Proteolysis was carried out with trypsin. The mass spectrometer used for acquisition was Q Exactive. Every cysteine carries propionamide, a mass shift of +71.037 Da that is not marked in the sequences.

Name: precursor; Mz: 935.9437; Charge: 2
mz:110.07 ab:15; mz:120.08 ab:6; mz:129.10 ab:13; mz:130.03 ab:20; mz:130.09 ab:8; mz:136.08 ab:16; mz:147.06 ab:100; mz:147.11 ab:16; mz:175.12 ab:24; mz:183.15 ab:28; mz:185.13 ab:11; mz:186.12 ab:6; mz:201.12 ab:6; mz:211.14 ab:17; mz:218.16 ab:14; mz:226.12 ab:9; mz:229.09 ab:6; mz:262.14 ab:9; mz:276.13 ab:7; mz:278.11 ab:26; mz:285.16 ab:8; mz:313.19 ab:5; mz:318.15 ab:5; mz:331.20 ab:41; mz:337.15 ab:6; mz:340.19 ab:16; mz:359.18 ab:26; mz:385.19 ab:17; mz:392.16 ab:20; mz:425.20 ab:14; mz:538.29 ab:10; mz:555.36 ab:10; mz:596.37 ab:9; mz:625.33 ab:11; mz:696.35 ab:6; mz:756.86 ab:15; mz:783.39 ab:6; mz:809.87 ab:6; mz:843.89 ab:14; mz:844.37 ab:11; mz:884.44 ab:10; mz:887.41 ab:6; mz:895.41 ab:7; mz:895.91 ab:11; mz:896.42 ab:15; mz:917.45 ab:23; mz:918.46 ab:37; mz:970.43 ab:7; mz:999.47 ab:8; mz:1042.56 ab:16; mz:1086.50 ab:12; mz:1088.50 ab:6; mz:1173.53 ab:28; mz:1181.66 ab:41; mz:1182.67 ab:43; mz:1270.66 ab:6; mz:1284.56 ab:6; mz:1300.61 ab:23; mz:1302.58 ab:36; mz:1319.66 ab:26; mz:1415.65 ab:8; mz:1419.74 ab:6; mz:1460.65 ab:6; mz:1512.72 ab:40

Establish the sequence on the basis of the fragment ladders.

The precursor at m/z 935.9437, charge 2+, has a neutral mass of 1869.873 Da.

y series read C-terminus first; origin at water plus a proton (19.018):
y1 147.11: +128.09 = K
y2 262.14: +115.03 = D
y3 425.20: +163.06 = Y
y4 538.29: +113.09 = L/I
y5 625.33: +87.04 = S
y6 696.35: +71.02 = A
y7 783.39: +87.04 = S
y8 884.44: +101.05 = T
y9 999.47: +115.03 = D
y10 1086.50: +87.03 = S
y11 1173.53: +87.03 = S
y12 1302.58: +129.05 = E
y13 1415.65: +113.07 = L/I
y14 1512.72: +97.07 = P
Subtract the last y ion from the whole peptide (MH+): 358.16 = an open gap

Here is the b series, read from the N-terminus and starting from a proton (1.007):
b2 185.13: +184.12 = possibly A + L/I
b3 359.18: +174.05 = C(+71.04)
b ion 1088.50: +729.32 = an open gap

Putting the steps together: [gap 184.12]CPLESSDTSASLYDK. This is not a full sequence. I and L are not distinguished.

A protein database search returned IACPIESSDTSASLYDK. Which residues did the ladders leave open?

IA weighs 184.121, for the gap of 184.12.
Calculated mass 1869.867 Da; observed 1869.873 Da.

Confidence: near certain, 99%
Identified fragments:
129.10  y1-H2O
130.09  y1-NH3
136.08  imm Y
147.11  y1
185.13  b2
262.14  y2
340.19  int. PIE
359.18  b3
425.20  y3
538.29  y4
625.33  y5
696.35  y6
756.86  y14²⁺
783.39  y7
843.89  y15²⁺
884.44  y8
999.47  y9
1086.50  y10
1088.50  b10
1173.53  y11
1284.56  y12-H2O
1302.58  y12
1415.65  y13
1512.72  y14